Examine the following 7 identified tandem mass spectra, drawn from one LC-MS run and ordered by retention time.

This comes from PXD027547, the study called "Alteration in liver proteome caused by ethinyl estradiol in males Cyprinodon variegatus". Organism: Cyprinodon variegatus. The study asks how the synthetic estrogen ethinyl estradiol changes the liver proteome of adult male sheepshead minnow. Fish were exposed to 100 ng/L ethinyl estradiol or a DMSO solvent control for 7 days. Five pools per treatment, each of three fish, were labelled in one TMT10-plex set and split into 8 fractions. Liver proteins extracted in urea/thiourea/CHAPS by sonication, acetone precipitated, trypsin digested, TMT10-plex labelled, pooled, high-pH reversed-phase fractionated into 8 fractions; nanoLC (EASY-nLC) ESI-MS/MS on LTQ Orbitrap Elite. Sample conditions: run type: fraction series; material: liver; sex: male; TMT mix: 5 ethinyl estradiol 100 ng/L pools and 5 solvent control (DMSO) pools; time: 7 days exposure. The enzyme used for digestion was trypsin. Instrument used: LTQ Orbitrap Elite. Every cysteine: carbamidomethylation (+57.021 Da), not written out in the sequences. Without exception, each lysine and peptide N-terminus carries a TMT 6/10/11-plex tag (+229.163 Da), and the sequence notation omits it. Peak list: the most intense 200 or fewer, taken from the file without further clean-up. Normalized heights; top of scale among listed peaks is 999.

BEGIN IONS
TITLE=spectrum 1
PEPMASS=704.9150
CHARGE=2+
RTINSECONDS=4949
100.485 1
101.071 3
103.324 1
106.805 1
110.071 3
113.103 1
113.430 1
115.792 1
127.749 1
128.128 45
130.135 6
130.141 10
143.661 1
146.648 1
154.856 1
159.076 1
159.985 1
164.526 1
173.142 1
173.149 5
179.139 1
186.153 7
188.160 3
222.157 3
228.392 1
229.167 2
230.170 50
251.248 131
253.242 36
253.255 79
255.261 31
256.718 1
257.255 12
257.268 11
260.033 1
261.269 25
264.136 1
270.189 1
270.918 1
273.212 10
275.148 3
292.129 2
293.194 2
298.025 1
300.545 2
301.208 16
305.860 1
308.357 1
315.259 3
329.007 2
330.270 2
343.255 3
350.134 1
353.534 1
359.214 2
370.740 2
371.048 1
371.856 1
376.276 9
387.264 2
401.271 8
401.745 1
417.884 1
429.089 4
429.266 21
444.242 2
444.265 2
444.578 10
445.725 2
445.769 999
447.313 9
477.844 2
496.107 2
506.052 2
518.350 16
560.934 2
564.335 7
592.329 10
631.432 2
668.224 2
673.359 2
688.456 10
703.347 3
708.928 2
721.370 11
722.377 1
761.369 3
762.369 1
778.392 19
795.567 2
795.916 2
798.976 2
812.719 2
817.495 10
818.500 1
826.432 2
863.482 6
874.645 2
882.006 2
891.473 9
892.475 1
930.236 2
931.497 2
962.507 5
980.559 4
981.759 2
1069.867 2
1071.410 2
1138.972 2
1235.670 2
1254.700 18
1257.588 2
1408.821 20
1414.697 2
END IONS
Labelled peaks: 376.276: y1; 447.313: y2; 518.350: y3; 631.432: y4; 688.456: y5; 817.495: y6; 980.559: y7; 301.208: b1; 429.266: b2; 592.329: b3; 721.370: b4; 778.392: b5; 891.473: b6; 962.507: b7; 761.369: b5-NH3; 273.212: a1; 401.271: a2; 564.335: a3; 863.482: a6; 1408.821: precursor; 101.071: imm(Q); 230.170: tag ion; 128.128: tag reporter; 130.135: tag reporter; 130.141: tag reporter; 722.377: b4 isotope; 762.369: b5-NH3 isotope; 818.500: y6 isotope; 892.475: b6 isotope
Proposed sequence: AQYEGIAAK - 0.90
Bonds covered: 8 of 8; Protein's organism: Cyprinodon variegatus; Neutral mass: 1407.815 Da

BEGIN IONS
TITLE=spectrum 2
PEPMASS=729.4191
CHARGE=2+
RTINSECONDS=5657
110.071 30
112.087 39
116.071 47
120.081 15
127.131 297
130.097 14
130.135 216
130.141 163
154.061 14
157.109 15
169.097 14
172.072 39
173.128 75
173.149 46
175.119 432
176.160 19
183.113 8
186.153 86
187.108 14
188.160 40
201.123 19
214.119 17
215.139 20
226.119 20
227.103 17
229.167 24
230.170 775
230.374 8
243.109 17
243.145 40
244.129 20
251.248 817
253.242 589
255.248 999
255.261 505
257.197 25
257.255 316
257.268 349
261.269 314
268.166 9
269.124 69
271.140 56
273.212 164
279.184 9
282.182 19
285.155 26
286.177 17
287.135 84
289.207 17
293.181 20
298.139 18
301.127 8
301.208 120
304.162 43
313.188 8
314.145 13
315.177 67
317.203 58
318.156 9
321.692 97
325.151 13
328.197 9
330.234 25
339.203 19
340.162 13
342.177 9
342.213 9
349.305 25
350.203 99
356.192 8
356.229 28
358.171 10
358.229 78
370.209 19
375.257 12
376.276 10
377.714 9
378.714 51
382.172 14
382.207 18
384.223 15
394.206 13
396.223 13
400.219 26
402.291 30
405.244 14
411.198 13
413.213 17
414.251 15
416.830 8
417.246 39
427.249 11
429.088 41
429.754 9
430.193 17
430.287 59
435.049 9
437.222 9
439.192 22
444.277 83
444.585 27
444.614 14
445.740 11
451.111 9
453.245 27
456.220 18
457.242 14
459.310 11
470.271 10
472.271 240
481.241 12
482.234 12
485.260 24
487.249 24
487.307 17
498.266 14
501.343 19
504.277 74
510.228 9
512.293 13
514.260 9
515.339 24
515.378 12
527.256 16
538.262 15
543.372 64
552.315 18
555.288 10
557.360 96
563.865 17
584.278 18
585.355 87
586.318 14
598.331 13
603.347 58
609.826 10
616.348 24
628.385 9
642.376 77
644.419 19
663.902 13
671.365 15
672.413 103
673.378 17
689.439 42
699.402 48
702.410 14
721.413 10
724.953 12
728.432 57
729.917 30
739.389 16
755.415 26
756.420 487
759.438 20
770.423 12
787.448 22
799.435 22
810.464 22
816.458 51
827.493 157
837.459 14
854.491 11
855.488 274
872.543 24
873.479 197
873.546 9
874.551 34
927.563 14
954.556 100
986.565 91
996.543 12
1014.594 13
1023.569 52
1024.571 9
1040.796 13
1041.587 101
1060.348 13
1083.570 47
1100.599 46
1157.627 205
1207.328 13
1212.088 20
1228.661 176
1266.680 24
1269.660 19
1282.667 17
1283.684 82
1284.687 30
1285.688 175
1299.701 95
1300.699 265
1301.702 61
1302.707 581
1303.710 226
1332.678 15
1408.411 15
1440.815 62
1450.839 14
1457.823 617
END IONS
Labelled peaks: 175.119: y1; 304.162: y2; 417.246: y3; 504.277: y4; 603.347: y5; 702.410: y6; 759.438: y7; 816.458: y8; 873.479: y9; 986.565: y10; 1100.599: y11; 1157.627: y12; 301.208: b1; 358.229: b2; 472.271: b3; 585.355: b4; 642.376: b5; 699.402: b6; 756.420: b7; 855.488: b8; 954.556: b9; 1041.587: b10; 157.109: y1-H2O; 287.135: y2-NH3; 400.219: y3-NH3; 487.249: y4-NH3; 586.318: y5-NH3; 799.435: y8-NH3; 1083.570: y11-NH3; 739.389: b7-NH3; 1023.569: b10-H2O; 1266.680: b12-NH3; 273.212: a1; 330.234: a2; 444.277: a3; 557.360: a4; 827.493: a8; 1457.823: precursor; 172.072: GGG internal; 214.119: GGV internal; 268.166: VVS-H2O internal; 271.140: GGGV internal; 285.155: GNL internal; 286.177: VVS internal; 313.188: GGVV internal; 342.177: GNLG internal; 112.087: imm(R-NH3); 230.170: tag ion; 127.131: tag reporter; 130.135: tag reporter; 130.141: tag reporter; 1024.571: b10-H2O isotope
Proposed sequence: AGNLGGGVVSIER - 0.99
Bonds covered: 12 of 12; Neutral mass: 1456.824 Da

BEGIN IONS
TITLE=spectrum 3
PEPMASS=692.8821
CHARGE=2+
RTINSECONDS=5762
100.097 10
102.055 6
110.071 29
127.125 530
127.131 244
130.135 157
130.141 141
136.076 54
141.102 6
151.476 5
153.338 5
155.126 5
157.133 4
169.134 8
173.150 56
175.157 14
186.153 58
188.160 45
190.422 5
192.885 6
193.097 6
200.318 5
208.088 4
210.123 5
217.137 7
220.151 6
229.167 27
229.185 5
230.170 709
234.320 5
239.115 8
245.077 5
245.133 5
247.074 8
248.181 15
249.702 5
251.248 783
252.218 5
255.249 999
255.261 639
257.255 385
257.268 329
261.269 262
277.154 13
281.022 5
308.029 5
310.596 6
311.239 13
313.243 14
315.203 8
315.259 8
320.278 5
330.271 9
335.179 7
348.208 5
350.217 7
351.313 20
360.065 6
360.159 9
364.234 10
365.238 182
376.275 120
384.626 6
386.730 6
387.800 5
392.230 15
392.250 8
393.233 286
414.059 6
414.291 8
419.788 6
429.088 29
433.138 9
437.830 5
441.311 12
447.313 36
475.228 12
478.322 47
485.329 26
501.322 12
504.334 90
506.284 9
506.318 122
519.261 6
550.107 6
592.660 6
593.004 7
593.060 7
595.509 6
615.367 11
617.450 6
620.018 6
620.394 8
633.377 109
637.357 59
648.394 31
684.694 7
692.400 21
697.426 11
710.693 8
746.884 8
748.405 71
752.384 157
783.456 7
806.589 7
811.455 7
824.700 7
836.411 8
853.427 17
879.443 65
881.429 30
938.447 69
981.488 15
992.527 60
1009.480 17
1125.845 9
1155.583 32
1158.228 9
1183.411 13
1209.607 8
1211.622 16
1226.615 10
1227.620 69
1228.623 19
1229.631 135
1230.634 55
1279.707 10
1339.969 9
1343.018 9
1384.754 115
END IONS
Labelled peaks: 376.275: y1; 447.313: y2; 504.334: y3; 633.377: y4; 748.405: y5; 879.443: y6; 992.527: y7; 393.233: b1; 506.318: b2; 637.357: b3; 752.384: b4; 881.429: b5; 938.447: b6; 1009.480: b7; 615.367: y4-H2O; 365.238: a1; 478.322: a2; 853.427: a5; 981.488: a7; 1384.754: precursor; 360.159: LMD internal; 433.138: MDEG internal; 102.055: imm(E); 136.076: imm(Y); 230.170: tag ion; 127.125: tag reporter; 127.131: tag reporter; 130.135: tag reporter; 130.141: tag reporter
Proposed sequence: YLMDEGAK - 0.99
Bonds covered: 7 of 7; Neutral mass: 1383.750 Da

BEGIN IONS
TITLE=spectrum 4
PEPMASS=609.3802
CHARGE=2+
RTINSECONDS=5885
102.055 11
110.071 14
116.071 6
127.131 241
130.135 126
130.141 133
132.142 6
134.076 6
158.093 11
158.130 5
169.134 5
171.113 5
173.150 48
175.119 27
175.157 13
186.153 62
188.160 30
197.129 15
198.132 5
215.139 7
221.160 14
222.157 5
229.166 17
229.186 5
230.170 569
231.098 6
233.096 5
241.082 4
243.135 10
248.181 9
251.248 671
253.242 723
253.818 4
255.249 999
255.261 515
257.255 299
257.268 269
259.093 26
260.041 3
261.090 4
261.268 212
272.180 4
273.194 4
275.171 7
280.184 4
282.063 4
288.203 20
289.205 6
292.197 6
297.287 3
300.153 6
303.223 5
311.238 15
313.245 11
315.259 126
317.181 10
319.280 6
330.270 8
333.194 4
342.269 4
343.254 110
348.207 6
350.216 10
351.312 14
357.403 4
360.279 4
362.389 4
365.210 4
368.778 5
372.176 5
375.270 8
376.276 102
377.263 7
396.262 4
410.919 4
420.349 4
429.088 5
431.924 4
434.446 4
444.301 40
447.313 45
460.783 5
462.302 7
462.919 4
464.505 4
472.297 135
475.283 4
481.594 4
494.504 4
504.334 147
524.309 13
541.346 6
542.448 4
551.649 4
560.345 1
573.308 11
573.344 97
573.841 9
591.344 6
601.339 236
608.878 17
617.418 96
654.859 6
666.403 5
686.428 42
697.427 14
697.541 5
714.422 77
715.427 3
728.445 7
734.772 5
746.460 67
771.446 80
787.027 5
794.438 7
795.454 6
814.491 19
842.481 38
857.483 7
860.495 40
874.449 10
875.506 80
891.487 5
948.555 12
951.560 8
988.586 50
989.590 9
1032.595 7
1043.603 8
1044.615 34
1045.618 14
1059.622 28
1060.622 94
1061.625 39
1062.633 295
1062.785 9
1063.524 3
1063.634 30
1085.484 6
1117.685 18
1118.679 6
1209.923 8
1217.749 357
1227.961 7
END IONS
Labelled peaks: 376.276: y1; 447.313: y2; 504.334: y3; 617.418: y4; 746.460: y5; 875.506: y6; 343.254: b1; 472.297: b2; 601.339: b3; 714.422: b4; 771.446: b5; 842.481: b6; 728.445: y5-H2O; 315.259: a1; 444.301: a2; 573.344: a3; 686.428: a4; 814.491: a6; 1217.749: precursor; 300.153: ELG internal; 372.176: EEL internal; 102.055: imm(E); 230.170: tag ion; 127.131: tag reporter; 130.135: tag reporter; 130.141: tag reporter; 715.427: b4 isotope
Proposed sequence: LEELGAK - 0.98
Bonds covered: 6 of 6; Neutral mass: 1216.746 Da

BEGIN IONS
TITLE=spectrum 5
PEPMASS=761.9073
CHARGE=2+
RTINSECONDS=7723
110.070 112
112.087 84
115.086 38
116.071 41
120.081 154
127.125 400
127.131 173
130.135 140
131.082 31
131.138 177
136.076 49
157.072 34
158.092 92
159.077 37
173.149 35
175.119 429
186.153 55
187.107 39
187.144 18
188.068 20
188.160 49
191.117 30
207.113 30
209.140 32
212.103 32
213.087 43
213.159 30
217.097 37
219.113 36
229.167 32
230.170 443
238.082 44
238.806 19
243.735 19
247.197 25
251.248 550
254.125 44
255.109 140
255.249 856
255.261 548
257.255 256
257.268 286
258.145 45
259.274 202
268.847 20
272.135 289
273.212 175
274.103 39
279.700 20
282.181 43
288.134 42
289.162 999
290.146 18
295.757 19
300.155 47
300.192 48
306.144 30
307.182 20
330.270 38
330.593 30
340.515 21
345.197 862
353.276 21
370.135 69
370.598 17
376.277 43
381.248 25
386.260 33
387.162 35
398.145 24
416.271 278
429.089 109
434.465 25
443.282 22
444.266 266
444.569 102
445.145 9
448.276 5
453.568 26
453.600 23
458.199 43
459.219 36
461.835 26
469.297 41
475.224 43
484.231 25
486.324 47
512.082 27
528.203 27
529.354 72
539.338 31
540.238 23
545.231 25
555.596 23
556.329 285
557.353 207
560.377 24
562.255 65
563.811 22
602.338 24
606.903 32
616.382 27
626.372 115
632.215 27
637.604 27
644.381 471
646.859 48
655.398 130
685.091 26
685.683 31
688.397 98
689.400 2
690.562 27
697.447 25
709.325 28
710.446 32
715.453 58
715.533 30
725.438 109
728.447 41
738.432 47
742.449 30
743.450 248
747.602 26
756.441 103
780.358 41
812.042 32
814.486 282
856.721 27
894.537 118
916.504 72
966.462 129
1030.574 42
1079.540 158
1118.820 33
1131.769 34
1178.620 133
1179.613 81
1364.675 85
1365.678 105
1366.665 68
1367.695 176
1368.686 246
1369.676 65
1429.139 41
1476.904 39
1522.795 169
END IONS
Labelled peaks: 175.119: y1; 289.162: y2; 475.224: y4; 562.255: y5; 709.325: y6; 780.358: y7; 966.462: y9; 1079.540: y10; 1178.620: y11; 345.197: b1; 444.266: b2; 557.353: b3; 644.381: b4; 743.450: b5; 814.486: b6; 158.092: y1-NH3; 272.135: y2-NH3; 387.162: y3-NH3; 458.199: y4-NH3; 545.231: y5-NH3; 539.338: b3-H2O; 626.372: b4-H2O; 725.438: b5-H2O; 1030.574: b8-H2O; 416.271: a2; 529.354: a3; 616.382: a4; 715.453: a5; 1522.795: precursor; 131.082: SA-CO internal; 159.077: SA internal; 187.107: SV internal; 191.117: AF-CO internal; 213.159: VL internal; 219.113: AF internal; 258.145: SVA internal; 274.103: SAD internal; 282.181: VLS-H2O internal; 288.134: AFS-H2O internal; 300.192: VLS internal; 306.144: AFS internal; 112.087: imm(R-NH3); 120.081: imm(F); 230.170: tag ion; 127.125: tag reporter; 127.131: tag reporter; 130.135: tag reporter; 131.138: tag reporter
Proposed sequence: DVLSVAFSADNR - 0.99
Bonds covered: 10 of 11; Protein's organism: Cyprinodon variegatus; Neutral mass: 1521.800 Da

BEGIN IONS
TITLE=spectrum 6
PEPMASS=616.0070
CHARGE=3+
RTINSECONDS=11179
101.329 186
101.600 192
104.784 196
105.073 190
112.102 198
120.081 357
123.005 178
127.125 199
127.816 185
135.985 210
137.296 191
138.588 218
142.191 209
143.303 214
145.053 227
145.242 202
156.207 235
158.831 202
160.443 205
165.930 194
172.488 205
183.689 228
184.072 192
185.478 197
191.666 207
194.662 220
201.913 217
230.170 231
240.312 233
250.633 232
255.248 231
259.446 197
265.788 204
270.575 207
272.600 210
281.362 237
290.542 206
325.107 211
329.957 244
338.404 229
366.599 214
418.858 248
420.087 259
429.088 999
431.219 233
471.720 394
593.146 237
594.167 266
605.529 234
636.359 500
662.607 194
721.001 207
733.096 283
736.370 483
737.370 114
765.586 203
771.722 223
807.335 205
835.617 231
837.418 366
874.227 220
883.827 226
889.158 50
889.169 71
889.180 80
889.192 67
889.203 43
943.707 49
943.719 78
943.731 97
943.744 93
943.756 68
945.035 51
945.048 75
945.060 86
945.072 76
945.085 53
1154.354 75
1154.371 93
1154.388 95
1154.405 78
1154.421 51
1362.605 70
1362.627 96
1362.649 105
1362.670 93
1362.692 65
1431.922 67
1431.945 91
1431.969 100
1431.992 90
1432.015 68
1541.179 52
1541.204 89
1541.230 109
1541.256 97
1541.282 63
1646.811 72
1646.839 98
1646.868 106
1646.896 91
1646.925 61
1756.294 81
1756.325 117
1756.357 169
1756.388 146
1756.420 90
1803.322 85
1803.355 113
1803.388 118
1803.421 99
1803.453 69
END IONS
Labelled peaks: 636.359: y3; 736.370: b4; 837.418: b5; 120.081: imm(F); 230.170: tag ion; 127.125: tag reporter; 737.370: b4 isotope
Proposed sequence: DYIDTFLIEMK - 0.85 or another sequence or form - 0.15
Bonds covered: 3 of 10; Neutral mass: 1844.999 Da

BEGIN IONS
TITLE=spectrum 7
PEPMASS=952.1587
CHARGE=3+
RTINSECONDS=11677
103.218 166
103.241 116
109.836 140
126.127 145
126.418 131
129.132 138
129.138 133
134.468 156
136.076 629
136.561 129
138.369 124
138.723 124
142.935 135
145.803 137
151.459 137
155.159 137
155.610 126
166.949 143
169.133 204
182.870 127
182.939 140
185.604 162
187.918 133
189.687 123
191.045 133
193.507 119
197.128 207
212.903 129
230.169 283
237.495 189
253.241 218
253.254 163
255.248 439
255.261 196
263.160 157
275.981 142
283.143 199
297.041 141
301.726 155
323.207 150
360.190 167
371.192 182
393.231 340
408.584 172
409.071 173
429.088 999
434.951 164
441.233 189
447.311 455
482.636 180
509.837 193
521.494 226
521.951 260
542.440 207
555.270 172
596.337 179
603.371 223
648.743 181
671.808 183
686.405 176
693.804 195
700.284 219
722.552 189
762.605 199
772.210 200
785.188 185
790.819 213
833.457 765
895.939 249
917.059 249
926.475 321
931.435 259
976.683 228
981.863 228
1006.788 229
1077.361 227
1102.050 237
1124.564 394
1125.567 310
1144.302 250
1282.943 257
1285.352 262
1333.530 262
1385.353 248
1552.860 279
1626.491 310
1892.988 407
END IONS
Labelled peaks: 447.311: y2; 393.231: b1; 603.371: b3; 833.457: b5; 1124.564: b7; 686.405: b4-H2O; 136.076: imm(Y); 230.169: tag ion; 126.127: tag reporter; 129.132: tag reporter; 129.138: tag reporter; 1125.567: b7 isotope
Proposed sequence: YPITEYQPVYFVAESFEDAK - 0.90
Bonds covered: 5 of 19; Protein's organism: Cyprinodon variegatus; Neutral mass: 2853.454 Da